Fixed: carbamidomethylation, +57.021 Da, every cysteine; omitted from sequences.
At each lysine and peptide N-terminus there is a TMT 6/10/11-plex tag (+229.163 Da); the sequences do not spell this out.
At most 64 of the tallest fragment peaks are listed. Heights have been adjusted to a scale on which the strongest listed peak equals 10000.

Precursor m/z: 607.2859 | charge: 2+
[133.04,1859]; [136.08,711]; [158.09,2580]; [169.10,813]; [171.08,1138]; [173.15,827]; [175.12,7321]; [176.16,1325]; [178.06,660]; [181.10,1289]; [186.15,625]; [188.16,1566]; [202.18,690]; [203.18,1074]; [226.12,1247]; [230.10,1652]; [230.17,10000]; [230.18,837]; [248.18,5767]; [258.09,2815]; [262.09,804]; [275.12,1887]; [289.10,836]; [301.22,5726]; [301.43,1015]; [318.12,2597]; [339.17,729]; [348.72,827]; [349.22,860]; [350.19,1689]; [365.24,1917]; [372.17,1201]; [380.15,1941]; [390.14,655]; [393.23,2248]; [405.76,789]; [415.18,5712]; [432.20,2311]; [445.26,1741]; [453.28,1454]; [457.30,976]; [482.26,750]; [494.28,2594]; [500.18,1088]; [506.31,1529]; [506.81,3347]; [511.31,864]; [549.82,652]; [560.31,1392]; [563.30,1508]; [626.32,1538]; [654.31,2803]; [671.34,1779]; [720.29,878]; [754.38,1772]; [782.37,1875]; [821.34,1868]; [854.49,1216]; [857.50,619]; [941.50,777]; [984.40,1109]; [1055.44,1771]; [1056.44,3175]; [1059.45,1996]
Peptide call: YTCQPCR
Certainty: 99%
Molecular formula: C47[13C]4H81N14[15N]O15S2
Mass error: -0.8 ppm
Share of listed intensity explained: 43%
Source protein: Dickkopf-related protein 3 (Dkk3, Q9QUN9)
Protein positions: 166-172
Observed mass: 1212.557 Da
Residues whose order the peaks leave open: P5-C6
Assignments: C(cam) immonium 133.04, Y immonium 136.08, y1-17 158.09, y1 175.12, cleaved tag 230.17, y2-17 318.12, a1 365.24, TCQ internal 390.14, b1 393.23, y3-17 415.18, y3 432.20, b2 494.28, a3 626.32, b3 654.31, y5 720.29, a4 754.38, b4 782.37, y6 821.34

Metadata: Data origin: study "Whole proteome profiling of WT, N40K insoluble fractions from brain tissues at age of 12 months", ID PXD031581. Sample: Mus musculus. Sample details: run type: fraction series; material: hippocampus; time: 12 months of age; extract: RIPA-insoluble fraction (8 M urea, 2% SDS); tmt mix: wild type and N40K transgenic; fraction: 36. Cleaved with trypsin. The instrument in this experiment was Q Exactive HF; ions were fragmented by HCD.